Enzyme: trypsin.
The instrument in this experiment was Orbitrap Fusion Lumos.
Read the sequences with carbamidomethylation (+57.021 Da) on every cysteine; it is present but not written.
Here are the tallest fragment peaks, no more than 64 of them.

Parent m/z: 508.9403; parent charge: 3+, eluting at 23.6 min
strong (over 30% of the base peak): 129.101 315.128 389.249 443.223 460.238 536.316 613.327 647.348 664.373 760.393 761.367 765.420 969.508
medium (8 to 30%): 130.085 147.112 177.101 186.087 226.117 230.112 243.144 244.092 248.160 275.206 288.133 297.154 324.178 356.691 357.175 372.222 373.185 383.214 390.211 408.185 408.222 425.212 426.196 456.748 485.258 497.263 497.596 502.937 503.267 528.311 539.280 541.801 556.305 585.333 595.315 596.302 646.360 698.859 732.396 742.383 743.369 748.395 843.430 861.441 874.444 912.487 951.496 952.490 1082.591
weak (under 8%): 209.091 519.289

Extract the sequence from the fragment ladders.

Precursor record: m/z 508.9403 | charge 3+ | neutral mass 1523.799 Da.

y ladder (C-terminus first), start = water + proton (19.018):
y1 147.112: +128.094 = K
y2 275.206: +128.094 = K
y3 389.249: +114.043 = N
y4 536.316: +147.067 = F
y5 664.373: +128.057 = Q
y6 765.420: +101.047 = T
y7 912.487: +147.067 = F
y8 969.508: +57.021 = G
y9 1082.591: +113.083 = L/I
Final y -> MH+: 442.22 = an unread stretch

With a proton (1.007) as the starting point, the b ladder from the N-terminus reads:
b? 443.223: +442.216 = an unread stretch
b? 556.305: +113.082 = L/I
b? 613.327: +57.022 = G
b? 760.393: +147.066 = F
b? 861.441: +101.048 = T

Reading, N- to C-terminus: [gap 442.216]LGFTQFNKK (unresolved stretches are given as masses). Each L may be isoleucine.

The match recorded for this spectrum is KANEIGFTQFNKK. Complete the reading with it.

The gap of 442.216 is KANE, calculated 442.218.
Peptide mass: 1523.810 Da (calculated).

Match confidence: 98%
Ion assignments: 129.101: y1-H2O; 130.085: y1-NH3; 147.112: y1; 186.087: AN internal; 230.112: TQ internal; 243.144: NK internal; 244.092: NE internal; 275.206: y2; 297.154: b3-NH3; 315.128: ANE internal; 324.178: y5-NH3²⁺; 357.175: NEI internal; 372.222: y3-NH3; 383.214: y6²⁺; 389.249: y3; 390.211: FNK internal; 425.212: b4-H2O; 426.196: b4-NH3; 443.223: b4; 456.748: y7²⁺; 485.258: y8²⁺; 502.937: prec-H2O³⁺; 503.267: prec-NH3³⁺; 519.289: y4-NH3; 528.311: a5; 536.316: y4; 539.280: b5-NH3; 541.801: y9²⁺; 556.305: b5; 585.333: a6; 595.315: b6-H2O; 596.302: b6-NH3; 613.327: b6; 647.348: y5-NH3; 664.373: y5; 698.859: y12²⁺; 732.396: a7; 742.383: b7-H2O; 743.369: b7-NH3; 748.395: y6-NH3; 760.393: b7; 765.420: y6; 843.430: b8-H2O; 861.441: b8; 912.487: y7; 951.496: y8-H2O; 952.490: y8-NH3; 969.508: y8; 1082.591: y9